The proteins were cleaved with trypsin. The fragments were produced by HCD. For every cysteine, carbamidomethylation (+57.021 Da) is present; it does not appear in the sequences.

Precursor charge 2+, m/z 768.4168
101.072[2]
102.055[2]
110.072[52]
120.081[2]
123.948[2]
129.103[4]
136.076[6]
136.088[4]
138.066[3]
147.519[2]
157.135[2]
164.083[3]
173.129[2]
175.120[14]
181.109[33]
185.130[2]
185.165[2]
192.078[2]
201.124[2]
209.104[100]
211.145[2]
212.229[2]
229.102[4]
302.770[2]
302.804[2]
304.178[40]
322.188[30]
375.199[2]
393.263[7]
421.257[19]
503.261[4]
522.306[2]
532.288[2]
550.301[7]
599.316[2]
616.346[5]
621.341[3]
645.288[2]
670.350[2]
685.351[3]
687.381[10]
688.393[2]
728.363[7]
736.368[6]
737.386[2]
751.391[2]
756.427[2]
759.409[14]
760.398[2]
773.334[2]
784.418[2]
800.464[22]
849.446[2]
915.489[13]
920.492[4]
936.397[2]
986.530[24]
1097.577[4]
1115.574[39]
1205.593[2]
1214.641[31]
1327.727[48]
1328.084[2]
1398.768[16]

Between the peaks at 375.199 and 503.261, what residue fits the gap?
Difference 128.062, in line with glutamine (Q) (residue mass 128.059).

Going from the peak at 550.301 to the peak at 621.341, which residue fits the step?
The spacing comes out at 71.040. That corresponds to alanine (A), residue mass 71.037.

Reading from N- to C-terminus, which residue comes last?
Arginine [R].

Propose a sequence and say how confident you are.
HALVEADIAIQAER - secure

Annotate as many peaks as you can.
101.072 (Q immonium) | 102.055 (E immonium) | 110.072 (H immonium) | 157.135 (internal AL-CO) | 175.120 (y1+) | 181.109 (a2+) | 185.130 (internal AL) | 209.104 (b2+) | 304.178 (b3-H2O+) | 322.188 (b3+) | 375.199 (y3+) | 393.263 (a4+) | 421.257 (b4+) | 503.261 (y4+) | 522.306 (a5+) | 532.288 (b5-H2O+) | 550.301 (b5+) | 599.316 (y5-NH3+) | 616.346 (y5+) | 621.341 (b6+) | 670.350 (y6-NH3+) | 687.381 (y6+) | 736.368 (b7+) | 759.409 (precursor-H2O++) | 800.464 (y7+) | 849.446 (b8+) | 915.489 (y8+) | 920.492 (b9+) | 986.530 (y9+) | 1097.577 (y10-H2O+) | 1115.574 (y10+) | 1214.641 (y11+) | 1327.727 (y12+) | 1398.768 (y13+)